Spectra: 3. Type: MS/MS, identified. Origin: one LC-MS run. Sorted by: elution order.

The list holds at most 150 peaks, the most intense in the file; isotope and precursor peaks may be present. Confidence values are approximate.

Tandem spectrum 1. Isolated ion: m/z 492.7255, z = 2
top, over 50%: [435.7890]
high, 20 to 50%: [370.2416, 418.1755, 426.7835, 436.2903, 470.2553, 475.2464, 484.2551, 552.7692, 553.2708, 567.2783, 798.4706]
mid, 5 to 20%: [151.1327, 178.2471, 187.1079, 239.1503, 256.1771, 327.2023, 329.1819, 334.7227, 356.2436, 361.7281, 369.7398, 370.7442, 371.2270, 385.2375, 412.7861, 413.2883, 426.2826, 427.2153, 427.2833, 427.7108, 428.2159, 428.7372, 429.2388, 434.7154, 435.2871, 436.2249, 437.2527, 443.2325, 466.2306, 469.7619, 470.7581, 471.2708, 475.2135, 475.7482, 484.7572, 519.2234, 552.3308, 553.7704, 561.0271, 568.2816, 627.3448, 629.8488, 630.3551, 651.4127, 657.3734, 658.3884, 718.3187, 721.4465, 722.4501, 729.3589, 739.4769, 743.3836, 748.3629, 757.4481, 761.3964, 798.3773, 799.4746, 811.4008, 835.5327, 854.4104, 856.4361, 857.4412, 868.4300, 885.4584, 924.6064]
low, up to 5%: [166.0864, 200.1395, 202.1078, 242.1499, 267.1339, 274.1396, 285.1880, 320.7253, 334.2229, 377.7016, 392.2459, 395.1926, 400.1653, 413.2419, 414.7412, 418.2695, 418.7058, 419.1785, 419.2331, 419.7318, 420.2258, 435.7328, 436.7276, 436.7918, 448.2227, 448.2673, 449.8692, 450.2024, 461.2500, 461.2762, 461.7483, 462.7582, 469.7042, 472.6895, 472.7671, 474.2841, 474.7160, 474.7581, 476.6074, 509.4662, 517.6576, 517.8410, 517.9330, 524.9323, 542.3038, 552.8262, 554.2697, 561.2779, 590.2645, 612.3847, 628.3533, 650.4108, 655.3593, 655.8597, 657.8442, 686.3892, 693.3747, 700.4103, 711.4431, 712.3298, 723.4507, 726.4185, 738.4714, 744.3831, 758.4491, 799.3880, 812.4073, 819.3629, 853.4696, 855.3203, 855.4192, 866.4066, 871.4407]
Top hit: SMAGATAQTF
Confidence in the match: 90%
Modifications: none; Bonds covered: 5 of 9; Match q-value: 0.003; Order not shown by the fragments: S1-A5
Fragment annotation:
y5	567.2783
b5	418.1755
b6	519.2234
y4	466.2306
y8-H2O	748.3629
y5 M+1	568.2816
b8	718.3187
y1	166.0864
b9	819.3629
b5-H2O	400.1653
y3	395.1926
y2	267.1339
b7	590.2645
y4-H2O	448.2227
b5 M+1	419.1785

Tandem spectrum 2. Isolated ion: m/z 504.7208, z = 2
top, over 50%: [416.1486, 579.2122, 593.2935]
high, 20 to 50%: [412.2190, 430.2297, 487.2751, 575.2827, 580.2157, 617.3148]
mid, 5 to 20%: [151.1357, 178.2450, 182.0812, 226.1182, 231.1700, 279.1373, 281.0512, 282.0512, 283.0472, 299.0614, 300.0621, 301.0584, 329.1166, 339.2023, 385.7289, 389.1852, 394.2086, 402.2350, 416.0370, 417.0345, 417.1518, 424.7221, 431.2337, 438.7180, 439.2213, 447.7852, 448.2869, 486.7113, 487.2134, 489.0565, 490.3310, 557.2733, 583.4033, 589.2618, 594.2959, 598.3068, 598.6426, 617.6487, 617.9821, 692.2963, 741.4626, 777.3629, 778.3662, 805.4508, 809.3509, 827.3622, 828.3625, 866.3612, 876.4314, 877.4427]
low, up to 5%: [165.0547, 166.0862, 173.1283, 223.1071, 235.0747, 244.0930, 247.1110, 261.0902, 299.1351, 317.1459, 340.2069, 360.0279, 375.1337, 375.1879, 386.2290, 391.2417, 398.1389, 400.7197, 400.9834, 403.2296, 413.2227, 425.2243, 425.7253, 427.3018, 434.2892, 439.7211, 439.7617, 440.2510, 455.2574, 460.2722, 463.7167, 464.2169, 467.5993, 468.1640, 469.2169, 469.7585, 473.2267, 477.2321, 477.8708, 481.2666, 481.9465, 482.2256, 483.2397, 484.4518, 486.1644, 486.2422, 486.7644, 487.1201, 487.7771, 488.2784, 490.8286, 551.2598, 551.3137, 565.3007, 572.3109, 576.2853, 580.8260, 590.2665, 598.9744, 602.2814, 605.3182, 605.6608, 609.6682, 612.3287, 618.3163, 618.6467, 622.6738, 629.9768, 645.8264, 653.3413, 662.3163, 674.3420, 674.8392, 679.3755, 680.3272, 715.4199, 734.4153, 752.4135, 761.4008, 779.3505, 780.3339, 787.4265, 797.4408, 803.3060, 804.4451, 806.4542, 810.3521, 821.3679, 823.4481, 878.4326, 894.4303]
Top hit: AASSIYSM[Oxidation]Y
Confidence in the match: 99%
Modifications: oxidation on M8; Bonds covered: 6 of 8; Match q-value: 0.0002; Order not shown by the fragments: none
Fragment annotation:
y4	579.2122
y3	416.1486
b6	593.2935
b5	430.2297
b5-H2O	412.2190
y4 M+1	580.2157
b6-H2O	575.2827
b6 M+1	594.2959
b8	827.3622
y3 M+1	417.1518
b8-H2O	809.3509
y1	182.0812
b5 M+1	431.2337
y2	329.1166
b8 M+1	828.3625
y7	866.3612
y5	692.2963
a5	402.2350
b6-H2O M+1	576.2853
b8-H2O M+1	810.3521
b5-H2O M+1	413.2227
internal-SM[Oxidation]	235.0747
b7	680.3272
y3-H2O	398.1389
b4	317.1459
b7-H2O	662.3163
b4-H2O	299.1351
a6	565.3007

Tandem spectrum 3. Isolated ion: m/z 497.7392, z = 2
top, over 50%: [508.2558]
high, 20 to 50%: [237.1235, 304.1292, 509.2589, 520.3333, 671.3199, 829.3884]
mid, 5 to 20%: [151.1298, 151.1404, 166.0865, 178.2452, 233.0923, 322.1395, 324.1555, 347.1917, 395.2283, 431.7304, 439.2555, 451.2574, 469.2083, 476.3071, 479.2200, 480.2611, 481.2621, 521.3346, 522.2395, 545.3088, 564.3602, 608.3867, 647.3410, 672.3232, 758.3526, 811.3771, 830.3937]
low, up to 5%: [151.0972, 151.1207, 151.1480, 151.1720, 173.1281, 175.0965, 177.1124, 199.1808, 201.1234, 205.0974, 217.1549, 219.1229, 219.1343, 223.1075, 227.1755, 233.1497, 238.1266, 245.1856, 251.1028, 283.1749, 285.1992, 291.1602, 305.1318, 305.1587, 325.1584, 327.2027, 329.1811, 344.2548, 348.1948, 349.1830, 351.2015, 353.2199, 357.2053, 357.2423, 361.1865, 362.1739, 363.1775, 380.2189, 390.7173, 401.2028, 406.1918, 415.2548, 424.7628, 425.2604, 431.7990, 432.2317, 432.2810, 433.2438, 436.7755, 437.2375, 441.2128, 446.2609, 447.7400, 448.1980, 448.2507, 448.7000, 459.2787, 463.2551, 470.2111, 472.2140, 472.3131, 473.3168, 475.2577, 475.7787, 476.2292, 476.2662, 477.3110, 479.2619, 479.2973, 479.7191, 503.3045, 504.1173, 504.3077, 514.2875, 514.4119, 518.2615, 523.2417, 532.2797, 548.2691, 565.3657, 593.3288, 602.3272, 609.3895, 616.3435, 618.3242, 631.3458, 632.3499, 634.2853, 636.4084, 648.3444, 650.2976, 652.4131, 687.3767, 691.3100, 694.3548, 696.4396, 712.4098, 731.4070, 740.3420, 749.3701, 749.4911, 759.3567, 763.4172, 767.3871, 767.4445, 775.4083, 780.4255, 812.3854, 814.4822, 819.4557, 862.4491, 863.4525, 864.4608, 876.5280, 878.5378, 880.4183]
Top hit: FGVGFYSAF
Confidence in the match: 99%
Modifications: none; Bonds covered: 7 of 8; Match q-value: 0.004; Order not shown by the fragments: F1-G2
Fragment annotation:
b5	508.2558
b8	829.3884
internal-YSA-H2O	304.1292
b6	671.3199
y2	237.1235
b5 M+1	509.2589
y3	324.1555
y1	166.0865
b8 M+1	830.3937
y4-H2O	469.2083
b6 M+1	672.3232
a5	480.2611
b7	758.3526
internal-YSA	322.1395
a5 M+1	481.2621
b8-H2O	811.3771
y6	691.3100
b7 M+1	759.3567
internal-YSA-H2O M+1	305.1318
y5	634.2853
b8-H2O M+1	812.3854
y3 M+1	325.1584
y2 M+1	238.1266
b2	205.0974
y4-H2O M+1	470.2111
b7-H2O	740.3420
b4	361.1865

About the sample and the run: This sample is of Homo sapiens origin. Sample conditions: material: CD34-enriched hematopoietic progenitor cells from mobilized blood; clinical group: benign (no hematological malignancy); extract: HLA class I peptides (W6/32 immunoaffinity); method: nano-LC-MS/MS, Orbitrap Fusion Lumos, CID, positive. The peptides were analyzed without enzymatic digestion. MS/MS fragmentation: CID.